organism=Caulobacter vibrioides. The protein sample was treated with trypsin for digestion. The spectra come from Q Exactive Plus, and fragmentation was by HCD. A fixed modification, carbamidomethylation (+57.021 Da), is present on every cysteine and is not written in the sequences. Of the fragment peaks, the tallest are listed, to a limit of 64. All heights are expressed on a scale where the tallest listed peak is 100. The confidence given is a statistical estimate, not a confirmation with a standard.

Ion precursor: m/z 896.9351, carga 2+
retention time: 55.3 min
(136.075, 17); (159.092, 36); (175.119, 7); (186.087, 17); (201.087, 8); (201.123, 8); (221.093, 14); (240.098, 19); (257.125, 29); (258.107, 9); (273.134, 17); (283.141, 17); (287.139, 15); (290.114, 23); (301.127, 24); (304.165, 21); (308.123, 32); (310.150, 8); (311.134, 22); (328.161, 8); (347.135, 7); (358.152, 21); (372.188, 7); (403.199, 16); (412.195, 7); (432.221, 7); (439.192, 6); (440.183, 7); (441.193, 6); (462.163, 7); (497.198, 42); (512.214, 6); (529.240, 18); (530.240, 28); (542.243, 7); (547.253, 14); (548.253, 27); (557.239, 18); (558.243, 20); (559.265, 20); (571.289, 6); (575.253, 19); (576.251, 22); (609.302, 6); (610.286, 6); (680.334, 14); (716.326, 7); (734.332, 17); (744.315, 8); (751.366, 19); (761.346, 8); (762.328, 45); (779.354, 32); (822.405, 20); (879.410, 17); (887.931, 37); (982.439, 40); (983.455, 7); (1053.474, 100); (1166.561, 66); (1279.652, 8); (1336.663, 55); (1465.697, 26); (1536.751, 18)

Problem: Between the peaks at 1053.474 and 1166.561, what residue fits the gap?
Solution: That is a gap of 113.087, so it matches leucine or isoleucine (L/I) (residue mass 113.084).

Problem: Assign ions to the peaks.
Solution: y_1 +R at 175.119, y_2 +E at 304.165, y_4 +AG at 432.221, y_6 +TF at 680.334, y_7 +A at 751.366, y_8 +A at 822.405, y_9 +C at 982.439, y_10 +A at 1053.474, y_11 +I at 1166.561, y_12 +L at 1279.652, y_13 +G at 1336.663, y_14 +E at 1465.697, y_15 +A at 1536.751, b_2 +QG at 186.087, b_3 +A at 257.125, b_4 +A at 328.161, y_2-17 at 287.139, b_3-17 at 240.098, b_4-18 at 310.150, b_4-17 at 311.134, b_5-18 at 439.192, b_5-17 at 440.183, b_6-17 at 497.198, b_7-18 at 609.302, b_7-17 at 610.286, prec-18^2+ at 887.931, int AE at 201.087, int AEG at 258.107

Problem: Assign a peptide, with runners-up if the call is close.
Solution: QGAAEGLIACAATFAGER [0.99]

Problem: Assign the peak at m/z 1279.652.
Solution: The signal at m/z 1279.652 corresponds to y_12, namely the last 12 residues (LIACAATFAGER), charge 1+.

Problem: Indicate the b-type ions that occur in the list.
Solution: b2, b3 and b4.

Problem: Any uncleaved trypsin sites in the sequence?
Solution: Missed sites: 0.